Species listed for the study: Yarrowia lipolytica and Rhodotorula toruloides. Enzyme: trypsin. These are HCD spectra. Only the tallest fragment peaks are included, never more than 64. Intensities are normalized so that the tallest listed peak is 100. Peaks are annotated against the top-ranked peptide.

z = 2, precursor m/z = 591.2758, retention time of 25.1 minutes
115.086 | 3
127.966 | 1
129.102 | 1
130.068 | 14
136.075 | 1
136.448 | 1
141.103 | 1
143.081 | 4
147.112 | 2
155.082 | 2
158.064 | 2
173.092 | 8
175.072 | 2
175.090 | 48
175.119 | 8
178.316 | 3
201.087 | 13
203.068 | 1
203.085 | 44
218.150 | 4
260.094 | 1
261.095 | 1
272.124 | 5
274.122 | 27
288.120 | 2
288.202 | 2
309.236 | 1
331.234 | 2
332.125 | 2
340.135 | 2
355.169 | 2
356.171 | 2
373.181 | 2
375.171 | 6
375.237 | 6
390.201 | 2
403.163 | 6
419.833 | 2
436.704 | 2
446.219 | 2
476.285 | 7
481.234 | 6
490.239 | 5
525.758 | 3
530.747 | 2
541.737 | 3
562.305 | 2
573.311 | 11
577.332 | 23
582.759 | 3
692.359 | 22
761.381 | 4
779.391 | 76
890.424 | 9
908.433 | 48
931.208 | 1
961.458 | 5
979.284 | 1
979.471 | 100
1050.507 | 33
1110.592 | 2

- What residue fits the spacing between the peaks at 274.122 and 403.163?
  Taking the difference yields 129.041, in agreement with glutamate (E), residue mass 129.043.

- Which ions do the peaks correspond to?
  175.119 y1 +R, 288.202 y2 +I, 375.237 y3 +S, 476.285 y4 +T, 577.332 y5 +T, 692.359 y6 +D, 779.391 y7 +S, 390.201 y7++, 908.433 y8 +E, 979.471 y9 +A, 490.239 y9++, 1050.507 y10 +A, 525.758 y10++, 203.085 b2 +MA, 274.122 b3 +A, 403.163 b4 +E, 761.381 y7-H2O, 890.424 y8-H2O, 961.458 y9-H2O, 481.234 y9-H2O++, 175.090 a2, 375.171 a4, 582.759 precursor-NH3++, 115.086 int AA-CO, 143.081 int AA, 173.092 int AE-CO, 175.072 int SD-CO, 201.087 int AE, 203.068 int SD, 272.124 int AAE, 288.120 int AES

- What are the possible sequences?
  MAAESDTTSIR, 99%

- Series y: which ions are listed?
  y1, y2, y3, y4, y5, y6, y7, y8, y9 and y10.

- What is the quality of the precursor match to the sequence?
  Referenced to the computed m/z of 591.2770, the error is -2.0 ppm.

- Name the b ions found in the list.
  b2, b3 and b4.

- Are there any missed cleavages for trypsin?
  Zero.